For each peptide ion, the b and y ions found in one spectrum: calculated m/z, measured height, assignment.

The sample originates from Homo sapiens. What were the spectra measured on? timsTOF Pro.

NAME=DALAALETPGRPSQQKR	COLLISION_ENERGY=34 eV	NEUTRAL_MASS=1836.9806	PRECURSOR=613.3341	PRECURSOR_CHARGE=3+
MZ | intensity | Annotation
303.214 | 100 | y2
642.344 | 72 | y11++
698.886 | 71 | y12++
300.155 | 66 | b3
527.299 | 61 | y9++
769.924 | 61 | y14++
577.823 | 50 | y10++
743.416 | 28 | y6
826.466 | 27 | y15++
734.405 | 24 | y13++

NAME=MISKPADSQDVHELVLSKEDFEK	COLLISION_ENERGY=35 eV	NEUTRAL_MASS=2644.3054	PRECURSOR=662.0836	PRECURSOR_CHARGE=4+
MZ | intensity | Annotation
737.383 | 100 | y12++
398.198 | 65 | y6++
844.430 | 58 | y14++
423.224 | 54 | y3
460.259 | 44 | b4
1045.008 | 41 | y18++
719.835 | 41 | b13++
882.420 | 37 | y7
786.917 | 37 | y13++
655.314 | 35 | b12++
1336.699 | 33 | y11
667.293 | 32 | y5
882.453 | 31 | b16++
498.256 | 30 | y8++
795.388 | 28 | y6
830.408 | 28 | b8
995.504 | 27 | y8
1009.489 | 25 | y17++
1094.573 | 22 | y9
1093.534 | 14 | y19++
1207.657 | 13 | y10

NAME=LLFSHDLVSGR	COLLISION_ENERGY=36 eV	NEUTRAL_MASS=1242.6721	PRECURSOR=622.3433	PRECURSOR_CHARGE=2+
MZ | intensity | Annotation
925.514 | 100 | b8
531.325 | 89 | y5
646.352 | 87 | y6
319.172 | 77 | y3
418.241 | 64 | y4
870.443 | 58 | y8
1130.595 | 57 | y10
783.411 | 43 | y7
1017.511 | 22 | y9

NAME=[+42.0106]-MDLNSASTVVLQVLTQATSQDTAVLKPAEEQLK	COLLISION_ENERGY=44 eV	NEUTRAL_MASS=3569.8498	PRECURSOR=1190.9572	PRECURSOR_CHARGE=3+
MZ | intensity | Annotation
674.281 | 100 | b6
785.428 | 50 | y14++
1441.790 | 50 | y13
814.430 | 49 | y7
1199.645 | 45 | y22++
1256.187 | 44 | y23++
516.212 | 41 | b4
1449.295 | 38 | y27++
402.169 | 35 | b3
761.313 | 30 | b7
1405.779 | 27 | y26++
603.244 | 20 | b5
1060.498 | 19 | b10
961.430 | 17 | b9

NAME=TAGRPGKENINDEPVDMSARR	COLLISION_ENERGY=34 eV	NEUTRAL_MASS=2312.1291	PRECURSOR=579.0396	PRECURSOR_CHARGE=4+
MZ | intensity | Annotation
620.330 | 100 | y5
310.668 | 85 | y5++
466.243 | 80 | y8++
701.841 | 74 | y12++
645.299 | 71 | y11++
588.277 | 62 | y10++
834.425 | 45 | y7
1253.623 | 30 | b12
735.357 | 30 | y6
797.426 | 7 | b8
668.384 | 6 | b7

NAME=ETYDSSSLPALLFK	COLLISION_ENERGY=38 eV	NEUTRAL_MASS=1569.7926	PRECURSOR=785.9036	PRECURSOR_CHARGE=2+
MZ | intensity | Annotation
688.439 | 100 | y6
407.265 | 90 | y3
888.555 | 81 | y8
975.587 | 73 | y9
596.220 | 72 | b5
591.386 | 62 | y5
883.368 | 61 | b8
509.188 | 49 | b4
294.181 | 48 | y2
683.252 | 41 | b6
1062.619 | 41 | y10
1177.646 | 35 | y11
801.523 | 34 | y7
520.349 | 24 | y4

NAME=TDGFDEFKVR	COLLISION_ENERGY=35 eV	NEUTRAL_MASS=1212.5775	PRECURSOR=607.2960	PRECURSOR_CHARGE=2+
MZ | intensity | Annotation
549.351 | 100 | y4
793.420 | 98 | y6
940.489 | 82 | y7
997.510 | 70 | y8
678.393 | 15 | y5
421.172 | 11 | b4

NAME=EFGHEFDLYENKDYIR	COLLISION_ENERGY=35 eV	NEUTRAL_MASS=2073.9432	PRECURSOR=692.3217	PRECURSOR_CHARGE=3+
MZ | intensity | Annotation
899.923 | 100 | y14++
802.883 | 91 | y12++
1267.527 | 89 | b10
1100.537 | 80 | y8
975.421 | 69 | b8
694.388 | 68 | y5
600.241 | 66 | b5
566.293 | 63 | y4
862.337 | 43 | b7
451.266 | 42 | y3
1328.648 | 41 | y10
808.431 | 35 | y6
937.474 | 23 | y7

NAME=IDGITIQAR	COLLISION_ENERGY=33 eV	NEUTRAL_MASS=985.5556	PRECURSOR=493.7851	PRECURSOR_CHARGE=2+
MZ | intensity | Annotation
374.215 | 100 | y3
588.346 | 87 | y5
758.452 | 74 | y7
701.430 | 68 | y6
873.479 | 62 | y8
741.414 | 61 | b7
487.299 | 31 | y4

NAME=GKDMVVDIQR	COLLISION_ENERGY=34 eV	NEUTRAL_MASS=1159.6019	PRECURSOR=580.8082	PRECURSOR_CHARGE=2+
MZ | intensity | Annotation
630.357 | 100 | y5
860.466 | 91 | y7
416.262 | 77 | y3
531.289 | 62 | y4
729.425 | 53 | y6
531.260 | 48 | b5
975.493 | 45 | y8
745.355 | 41 | b7
432.191 | 23 | b4

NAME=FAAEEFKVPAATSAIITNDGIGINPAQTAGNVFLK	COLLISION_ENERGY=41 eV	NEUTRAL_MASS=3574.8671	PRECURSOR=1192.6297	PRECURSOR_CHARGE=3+
MZ | intensity | Annotation
573.319 | 100 | y11++
715.394 | 93 | y14++
874.467 | 82 | b17++
1159.107 | 82 | b23++
581.301 | 79 | b11++
1262.642 | 75 | b12
1102.565 | 74 | b22++
989.002 | 73 | b19++
849.483 | 71 | y8
677.398 | 70 | y6
548.235 | 68 | b5
260.197 | 67 | y2
506.334 | 67 | y4
767.401 | 62 | b15++
857.960 | 62 | y17++
1429.780 | 61 | y14
1074.055 | 55 | b21++
1414.727 | 55 | b28++
922.467 | 45 | b8
977.541 | 42 | y9
1259.674 | 40 | y12
1145.631 | 31 | y11
407.265 | 8 | y3

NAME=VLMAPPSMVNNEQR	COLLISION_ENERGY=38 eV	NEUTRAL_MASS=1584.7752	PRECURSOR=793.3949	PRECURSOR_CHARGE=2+
MZ | intensity | Annotation
1171.552 | 100 | y10
344.200 | 75 | b3
977.447 | 57 | y8
1074.500 | 56 | y9
660.306 | 49 | y5
1283.612 | 48 | b12
415.237 | 45 | b4
1242.590 | 26 | y11